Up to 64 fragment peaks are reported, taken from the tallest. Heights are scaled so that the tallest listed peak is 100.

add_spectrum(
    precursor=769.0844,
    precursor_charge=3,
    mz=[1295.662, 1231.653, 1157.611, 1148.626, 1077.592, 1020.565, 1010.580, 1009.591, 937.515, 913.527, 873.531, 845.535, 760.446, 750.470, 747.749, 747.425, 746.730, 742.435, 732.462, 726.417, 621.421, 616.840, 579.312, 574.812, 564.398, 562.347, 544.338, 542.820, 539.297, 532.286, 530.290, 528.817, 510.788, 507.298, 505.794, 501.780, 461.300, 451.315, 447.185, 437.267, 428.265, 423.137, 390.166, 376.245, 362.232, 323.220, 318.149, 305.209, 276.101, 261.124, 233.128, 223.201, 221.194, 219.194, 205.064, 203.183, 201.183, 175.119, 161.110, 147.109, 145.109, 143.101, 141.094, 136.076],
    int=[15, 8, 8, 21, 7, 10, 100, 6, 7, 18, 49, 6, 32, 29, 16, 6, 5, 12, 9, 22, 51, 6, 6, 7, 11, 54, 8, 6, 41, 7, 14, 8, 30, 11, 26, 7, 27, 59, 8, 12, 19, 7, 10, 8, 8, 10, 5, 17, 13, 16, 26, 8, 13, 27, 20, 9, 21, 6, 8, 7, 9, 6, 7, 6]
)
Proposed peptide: (+304.21)-GVTPTLM(+15.99)GAM(+15.99)PYEGIK(+304.21)
Reliability: 99%
Calculated mass: 2304.2319 Da
Precursor error: -0.2 ppm
Matched intensity: 65%
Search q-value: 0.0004
Source protein: Mitochondrial carrier (PTTT1_LOCUS34479, A0A8J9TRX4)
Position in protein: 145-160
Precursor neutral mass: 2304.231 Da
Order taken from the database: P4-T5
Annotated peaks: imm. Y at 136.076, int. M(+15.99)G at 205.064, int. LM(+15.99) at 261.124, int. M(+15.99)GA at 276.101, whole tag at 305.209, int. LM(+15.99)G at 318.149, b1+ at 362.232, int. PYE at 390.166, int. M(+15.99)GAM(+15.99) at 423.137, int. PYEG at 447.185, y1+ at 451.315, b2+ at 461.300, y6++ at 505.794, b3-H2O+ at 544.338, b3+ at 562.347, y2+ at 564.398, y7++ at 579.312, y3+ at 621.421, y4-H2O+ at 732.462, b5-H2O+ at 742.435, parent-CH4SO+++ at 747.749, y4+ at 750.470, b5+ at 760.446, a6+ at 845.535, b6+ at 873.531, y5+ at 913.527, y6+ at 1010.580, b7+ at 1020.565, b8+ at 1077.592, b9+ at 1148.626, y7+ at 1157.611, b10-CH4SO+ at 1231.653, b10+ at 1295.662

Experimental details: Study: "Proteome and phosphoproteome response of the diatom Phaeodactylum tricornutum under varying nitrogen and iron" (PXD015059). Origin (species): Phaeodactylum tricornutum. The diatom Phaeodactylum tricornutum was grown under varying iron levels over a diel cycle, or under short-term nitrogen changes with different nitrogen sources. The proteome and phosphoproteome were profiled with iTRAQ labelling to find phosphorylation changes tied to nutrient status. Sample details: material: cells. Proteins were digested with trypsin. Data acquired on LTQ Orbitrap Velos.